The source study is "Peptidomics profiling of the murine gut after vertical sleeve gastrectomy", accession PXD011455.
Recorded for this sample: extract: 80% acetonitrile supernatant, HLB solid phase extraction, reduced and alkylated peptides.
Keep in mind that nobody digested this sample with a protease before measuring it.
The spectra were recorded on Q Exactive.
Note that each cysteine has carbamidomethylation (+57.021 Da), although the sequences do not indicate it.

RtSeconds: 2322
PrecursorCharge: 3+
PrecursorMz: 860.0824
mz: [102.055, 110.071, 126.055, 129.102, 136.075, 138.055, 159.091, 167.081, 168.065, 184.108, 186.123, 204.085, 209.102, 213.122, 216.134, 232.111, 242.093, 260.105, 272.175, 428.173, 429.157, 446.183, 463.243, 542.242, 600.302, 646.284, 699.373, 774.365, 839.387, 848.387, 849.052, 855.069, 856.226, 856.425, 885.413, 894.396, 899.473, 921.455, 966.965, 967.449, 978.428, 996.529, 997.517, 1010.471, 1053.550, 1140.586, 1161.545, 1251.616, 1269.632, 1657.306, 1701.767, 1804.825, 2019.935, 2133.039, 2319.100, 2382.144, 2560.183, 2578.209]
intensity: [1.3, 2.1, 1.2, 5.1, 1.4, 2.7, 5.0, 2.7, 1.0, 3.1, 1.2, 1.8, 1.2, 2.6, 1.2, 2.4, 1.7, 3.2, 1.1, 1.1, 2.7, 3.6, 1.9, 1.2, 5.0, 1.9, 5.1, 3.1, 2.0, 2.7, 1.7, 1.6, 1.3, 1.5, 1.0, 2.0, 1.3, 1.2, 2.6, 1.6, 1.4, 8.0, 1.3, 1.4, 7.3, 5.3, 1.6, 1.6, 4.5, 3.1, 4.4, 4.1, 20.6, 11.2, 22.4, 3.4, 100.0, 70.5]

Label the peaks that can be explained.
y3 +RKC 463.24
y4 +H 600.30
y5 +V 699.37
y7 +SI 899.47
y8 +P 996.53
y9 +G 1053.55
y10 +S 1140.59
y11 +E 1269.63
y13(2+) +YD 774.37
y15 +QE 1804.83
y16(2+) +K 966.97
y17 +S 2019.94
y17(2+) 1010.47
y18 +I 2133.04
y19 +W 2319.10
b2 +QM 260.11
b3 +W 446.18
y11-H2O 1251.62
y15-NH3(2+) 894.40
b2-H2O 242.09
b3-H2O 428.17
b3-NH3 429.16
b4-NH3 542.24
b7-NH3 885.41
b10-H2O(2+) 646.28
b20-H2O 2382.14
a2 232.11
parent 2578.21
imm. E 102.06
imm. H 110.07
imm. Y 136.08
imm. W 159.09

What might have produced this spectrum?
QMWISKQEYDESGPSIVHRKC
Confidence in the match: highly likely

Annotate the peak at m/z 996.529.
Ion: y8. m/z: 996.529. Corresponds to the last 8 residues (PSIVHRKC), charge 1+.

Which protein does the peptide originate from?
Actin, cytoplasmic 2 (Actg1, P63260), residues 354 to 374 (shared; other genes: 1).

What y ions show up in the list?
y3, y4, y5, y7, y8, y9, y10, y11, y13, y15, y16, y17, y18 and y19.